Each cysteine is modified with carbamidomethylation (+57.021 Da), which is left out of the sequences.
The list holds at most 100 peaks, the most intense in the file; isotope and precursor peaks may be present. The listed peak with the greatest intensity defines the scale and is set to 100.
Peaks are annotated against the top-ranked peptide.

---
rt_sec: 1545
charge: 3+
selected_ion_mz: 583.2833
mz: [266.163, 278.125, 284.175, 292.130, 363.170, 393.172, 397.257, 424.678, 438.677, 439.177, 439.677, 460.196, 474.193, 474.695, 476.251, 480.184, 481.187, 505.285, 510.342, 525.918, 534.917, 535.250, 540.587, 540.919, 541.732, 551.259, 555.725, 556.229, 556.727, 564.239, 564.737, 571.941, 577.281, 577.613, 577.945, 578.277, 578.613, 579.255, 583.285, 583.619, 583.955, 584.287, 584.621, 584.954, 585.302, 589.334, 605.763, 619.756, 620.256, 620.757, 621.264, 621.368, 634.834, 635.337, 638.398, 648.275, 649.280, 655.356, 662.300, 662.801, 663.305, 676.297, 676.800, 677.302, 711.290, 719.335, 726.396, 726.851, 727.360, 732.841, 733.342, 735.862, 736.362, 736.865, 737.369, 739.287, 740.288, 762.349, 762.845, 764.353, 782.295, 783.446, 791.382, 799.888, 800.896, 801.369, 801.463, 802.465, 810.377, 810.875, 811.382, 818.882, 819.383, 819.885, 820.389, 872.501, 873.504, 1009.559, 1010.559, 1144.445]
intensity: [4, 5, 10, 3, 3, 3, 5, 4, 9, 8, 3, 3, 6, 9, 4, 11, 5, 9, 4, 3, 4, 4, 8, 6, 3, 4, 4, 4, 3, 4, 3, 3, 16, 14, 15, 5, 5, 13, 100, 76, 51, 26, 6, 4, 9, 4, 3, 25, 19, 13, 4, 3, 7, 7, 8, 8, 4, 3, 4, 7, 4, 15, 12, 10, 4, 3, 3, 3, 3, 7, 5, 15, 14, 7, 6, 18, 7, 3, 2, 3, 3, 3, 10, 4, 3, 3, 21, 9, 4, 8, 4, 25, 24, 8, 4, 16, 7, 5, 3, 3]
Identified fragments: 266.163 is y2-H2O | 284.175 is y2 | 292.130 is internal YQ | 363.170 is internal AYQ | 397.257 is y3 | 438.677 is b7^2+ | 439.177 is b7^2+ isotope | 439.677 is b7^2+ 2nd isotope | 474.193 is b8^2+ | 476.251 is internal AYQI | 480.184 is b4 | 481.187 is b4 isotope | 505.285 is y8^2+ | 510.342 is y4 | 551.259 is a5 | 555.725 is b9^2+ | 556.229 is b9^2+ isotope | 556.727 is b9^2+ 2nd isotope | 577.281 is prec-H2O^3+ | 577.613 is prec-H2O^3+ isotope | 577.945 is prec-H2O^3+ 2nd isotope | 578.277 is prec-H2O^3+ 3rd isotope | 579.255 is b5 | 583.285 is prec^3+ | 583.619 is prec^3+ isotope | 583.955 is prec^3+ 2nd isotope | 584.287 is prec^3+ 3rd isotope | 585.302 is y9^2+ | 619.756 is b10^2+ | 620.256 is b10^2+ isotope | 620.757 is b10^2+ 2nd isotope | 621.368 is y5-NH3 | 634.834 is y10^2+ | 635.337 is y10^2+ isotope | 638.398 is y5 | 676.297 is b11^2+ | 676.800 is b11^2+ isotope | 677.302 is b11^2+ 2nd isotope | 711.290 is a6 | 732.841 is b12^2+ | 733.342 is b12^2+ isotope | 739.287 is b6 | 740.288 is b6 isotope | 801.369 is b13^2+ | 801.463 is y6 | 802.465 is y6 isotope | 872.501 is y7 | 873.504 is y7 isotope | 1009.559 is y8 | 1010.559 is y8 isotope
Proposed peptide: [+27.9949]-HQADVCHAYQILHK
Confidence in the match: 0.75
Other contenders: something unlisted (0.25)
Observed mass: 1746.828 Da

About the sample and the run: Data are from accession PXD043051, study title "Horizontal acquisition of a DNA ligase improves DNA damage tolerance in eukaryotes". Organism: Adineta vaga. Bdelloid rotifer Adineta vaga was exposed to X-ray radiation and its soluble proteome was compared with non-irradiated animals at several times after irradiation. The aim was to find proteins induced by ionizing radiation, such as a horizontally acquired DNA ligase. Experimental condition: material: whole animal soluble protein extract. Digestion was done with trypsin. The peptides were measured on timsTOF Pro.